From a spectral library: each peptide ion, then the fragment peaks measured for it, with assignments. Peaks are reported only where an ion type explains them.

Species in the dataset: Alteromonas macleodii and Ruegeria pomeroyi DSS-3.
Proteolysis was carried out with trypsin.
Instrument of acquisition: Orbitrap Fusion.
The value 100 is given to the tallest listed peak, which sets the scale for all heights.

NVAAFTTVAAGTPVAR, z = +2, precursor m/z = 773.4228
1) 169.133:8 (int. PV-CO)
2) 171.112:9 (int. VA)
3) 175.119:55 (y1)
4) 183.113:9 (int. TV-H2O)
5) 186.124:76 (a2)
6) 197.128:12 (int. PV)
7) 200.103:20 (int. AAG)
8) 201.122:7 (int. TV)
9) 214.118:84 (b2)
10) 242.149:5 (int. VAA)
11) 268.129:5 (b3-NH3)
12) 285.155:72 (b3)
13) 290.149:8 (int. AAF)
14) 299.171:14 (int. VAAG)
15) 339.166:9 (b4-NH3)
16) 356.193:46 (b4)
17) 391.197:13 (int. AAFT)
18) 425.254:15 (y4-NH3)
19) 442.275:28 (y4)
20) 543.326:13 (y5)
21) 600.348:54 (y6)
22) 671.385:55 (y7)
23) 687.337:8 (b7-H2O)
24) 742.419:100 (y8)
25) 841.491:46 (y9)
26) 942.534:48 (y10)
27) 1043.583:81 (y11)
28) 1172.627:9 (y12-H2O)
29) 1190.649:72 (y12)
30) 1261.692:34 (y13)
31) 1332.725:36 (y14)
Match probability: 0.99

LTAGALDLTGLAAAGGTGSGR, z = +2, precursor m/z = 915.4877
1) 155.081:5 (int. TA-H2O)
2) 173.092:6 (int. TA)
3) 175.119:7 (y1)
4) 185.127:3 (int. AL)
5) 187.144:8 (a2)
6) 197.128:17 (b2-H2O)
7) 200.103:12 (int. AGA)
8) 212.103:4 (int. TAG-H2O)
9) 215.139:10 (b2)
10) 229.117:6 (int. LD)
11) 230.113:11 (int. TAG)
12) 232.140:4 (y2)
13) 242.149:9 (int. GAL)
14) 268.165:12 (b3-H2O)
15) 272.158:3 (int. LTG)
16) 300.155:12 (int. ALD)
17) 301.150:24 (int. TAGA)
18) 313.186:9 (int. AGAL)
19) 315.200:3 (a4)
20) 325.187:7 (b4-H2O)
21) 342.203:3 (int. LDL)
22) 343.197:10 (b4)
23) 357.176:11 (int. GALD)
24) 376.194:9 (y4)
25) 386.240:14 (a5)
26) 396.223:30 (b5-H2O)
27) 414.234:31 (b5)
28) 477.240:7 (y5)
29) 499.324:8 (a6)
30) 509.308:14 (b6-H2O)
31) 527.319:9 (b6)
32) 534.263:10 (y6)
33) 574.255:4 (y7-NH3)
34) 591.283:41 (y7)
35) 614.348:3 (a7)
36) 624.334:17 (b7-H2O)
37) 642.345:19 (b7)
38) 645.292:3 (y8-NH3)
39) 662.319:39 (y8)
40) 733.357:58 (y9)
41) 737.415:6 (b8-H2O)
42) 804.394:71 (y10)
43) 838.465:4 (b9-H2O)
44) 895.490:5 (b10-H2O)
45) 913.498:4 (b10)
46) 917.479:22 (y11)
47) 974.500:100 (y12)
48) 1057.541:3 (y13-H2O)
49) 1075.548:94 (y13)
50) 1170.624:3 (y14-H2O)
51) 1188.632:45 (y14)
52) 1285.655:6 (y15-H2O)
53) 1303.658:71 (y15)
54) 1398.727:3 (y16-H2O)
55) 1399.735:3 (y16-H2O isotope)
56) 1416.742:43 (y16)
57) 1487.773:8 (y17)
58) 1544.797:9 (y18)
59) 1545.801:11 (y18 isotope)
60) 1615.833:8 (y19)
Match probability: 0.99

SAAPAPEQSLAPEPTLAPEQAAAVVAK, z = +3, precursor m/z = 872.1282
1) 159.076:12 (b2)
2) 169.097:11 (int. AP)
3) 171.113:8 (int. AV)
4) 181.097:17 (int. PT-H2O)
5) 199.107:27 (int. PT)
6) 218.150:9 (y2)
7) 227.102:44 (int. PE)
8) 230.113:10 (b3)
9) 240.134:4 (int. AAP)
10) 294.181:13 (int. PTL-H2O)
11) 298.139:6 (int. APE)
12) 309.155:3 (b4-H2O)
13) 312.191:12 (int. PTL)
14) 313.189:5 (int. AAAV)
15) 317.218:9 (y3)
16) 324.155:4 (int. PEP)
17) 327.166:9 (b4)
18) 355.160:42 (int. PEQ)
19) 370.207:3 (a5)
20) 380.191:4 (b5-H2O)
21) 383.229:13 (int. PTLA)
22) 395.191:7 (int. PAPE)
23) 398.203:15 (b5)
24) 416.286:7 (y4)
25) 425.204:7 (int. PEPT)
26) 426.198:12 (int. APEQ)
27) 442.192:5 (int. PEQS)
28) 487.323:6 (y5)
29) 492.279:34 (y10^2+)
30) 497.234:10 (int. PEQAA)
31) 523.248:9 (int. PAPEQ)
32) 527.798:5 (y11^2+)
33) 538.285:4 (int. PEPTL)
34) 555.276:5 (int. PEQSL)
35) 558.360:7 (y6)
36) 568.271:20 (int. PEQAAA)
37) 609.322:11 (int. PEPTLA)
38) 624.297:3 (b7)
39) 626.313:14 (int. PEQSLA)
40) 629.399:9 (y7)
41) 683.389:9 (y14^2+)
42) 740.426:3 (y8-NH3)
43) 752.356:4 (b8)
44) 757.456:11 (y8)
45) 839.391:3 (b9)
46) 886.498:7 (y9)
47) 934.463:4 (b10-H2O)
48) 952.473:8 (b10)
49) 983.551:100 (y10)
50) 1005.498:8 (b11-H2O)
51) 1023.509:22 (b11)
52) 1054.588:27 (y11)
53) 1167.672:7 (y12)
54) 1249.605:11 (b13)
55) 1268.717:3 (y13)
56) 1365.772:10 (y14)
57) 1429.697:4 (b15-H2O)
58) 1447.705:3 (b15)
59) 1591.869:6 (y16)
Match probability: 0.99

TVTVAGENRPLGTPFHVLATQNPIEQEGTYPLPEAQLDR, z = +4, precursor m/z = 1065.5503
1) 173.128:16 (a2)
2) 175.119:11 (y1)
3) 183.149:16 (int. PL-CO)
4) 199.108:3 (int. TP)
5) 201.123:10 (b2)
6) 211.144:9 (int. PL)
7) 212.103:2 (int. NP)
8) 227.102:3 (int. PE)
9) 240.098:8 (int. EQ-H2O)
10) 258.108:6 (int. EQ)
11) 284.162:5 (b3-H2O)
12) 290.146:2 (y2)
13) 302.171:5 (b3)
14) 340.186:7 (int. PIE)
15) 383.229:5 (b4-H2O)
16) 403.230:3 (y3)
17) 414.714:12 (y7^2+)
18) 468.244:4 (int. PIEQ)
19) 519.782:4 (y9^2+)
20) 531.290:3 (y4)
21) 597.286:3 (int. PIEQE)
22) 601.315:5 (y10^2+)
23) 602.325:12 (y5)
24) 654.311:2 (int. PIEQEG)
25) 731.370:3 (y6)
26) 828.420:41 (y7)
27) 839.439:6 (b16^2+)
28) 888.972:6 (b17^2+)
29) 941.502:5 (y8)
30) 945.512:7 (b18^2+)
31) 981.031:6 (b19^2+)
32) 1022.547:4 (b20-H2O^2+)
33) 1031.561:3 (b20^2+)
34) 1038.557:100 (y9)
35) 1086.579:4 (b21-H2O^2+)
36) 1095.589:7 (b21^2+)
37) 1138.615:4 (b11)
38) 1143.608:3 (b22-H2O^2+)
39) 1144.100:6 (b22-NH3^2+)
40) 1152.609:37 (b22^2+)
41) 1201.622:19 (y10)
42) 1296.688:6 (b13)
43) 1302.666:7 (y11)
44) 1322.203:12 (b25^2+)
45) 1359.691:18 (y12)
46) 1386.236:3 (b26^2+)
47) 1450.745:3 (b27^2+)
48) 1470.730:2 (y13-H2O)
49) 1471.731:2 (y13-H2O isotope)
50) 1488.733:5 (y13)
51) 1489.736:5 (y13 isotope)
52) 1521.280:8 (b29-NH3^2+)
53) 1540.812:3 (b15)
54) 1602.808:3 (b30-NH3^2+)
55) 1616.791:3 (y14)
56) 1745.839:4 (y15)
57) 1776.952:3 (b17)
Match probability: 0.99